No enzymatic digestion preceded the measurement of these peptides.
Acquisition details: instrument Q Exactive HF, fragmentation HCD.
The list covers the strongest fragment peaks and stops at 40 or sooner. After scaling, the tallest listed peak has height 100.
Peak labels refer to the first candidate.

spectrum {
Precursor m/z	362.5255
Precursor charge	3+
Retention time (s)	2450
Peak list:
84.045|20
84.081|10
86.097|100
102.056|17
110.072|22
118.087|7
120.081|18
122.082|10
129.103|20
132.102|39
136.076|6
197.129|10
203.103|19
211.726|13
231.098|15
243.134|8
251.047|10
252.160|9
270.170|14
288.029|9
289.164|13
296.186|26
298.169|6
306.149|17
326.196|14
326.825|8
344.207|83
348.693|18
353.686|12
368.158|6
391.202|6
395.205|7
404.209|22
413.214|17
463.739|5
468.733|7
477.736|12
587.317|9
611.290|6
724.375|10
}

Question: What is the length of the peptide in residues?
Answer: A total of 9 residues.

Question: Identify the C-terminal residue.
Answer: L/I, that is, leucine or isoleucine.

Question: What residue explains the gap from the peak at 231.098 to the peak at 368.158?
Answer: The two peaks differ by 137.060; this matches histidine (H), residue mass 137.059.

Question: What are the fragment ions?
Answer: 132.10 [y1 +L], 231.10 [b2 +TE], 368.16 [b3 +H], 611.29 [b5 +SR], 306.15 [b5++], 724.38 [b6 +I], 413.21 [b7++ +T], 477.74 [b8++ +E], 243.13 [y2-H2O], 353.69 [b6-H2O++], 404.21 [b7-H2O++], 468.73 [b8-H2O++], 203.10 [a2], 84.05 [Imm-E-H2O], 86.10 [Imm-L/I], 102.06 [Imm-E], 110.07 [Imm-H]

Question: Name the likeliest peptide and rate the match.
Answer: {"TEHSRITEL": "99%"}

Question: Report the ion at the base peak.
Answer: mz=86.097; ion=Imm-L/I; description=the immonium ion of leucine or isoleucine

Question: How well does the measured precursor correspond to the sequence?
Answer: Error in ppm: +3.1 (calculated m/z 362.5244).

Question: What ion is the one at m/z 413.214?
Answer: The ion b7++ accounts for m/z 413.214: the first 7 residues (TEHSRIT), charge 2+.

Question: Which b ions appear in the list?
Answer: b2, b3, b5, b6, b7 and b8.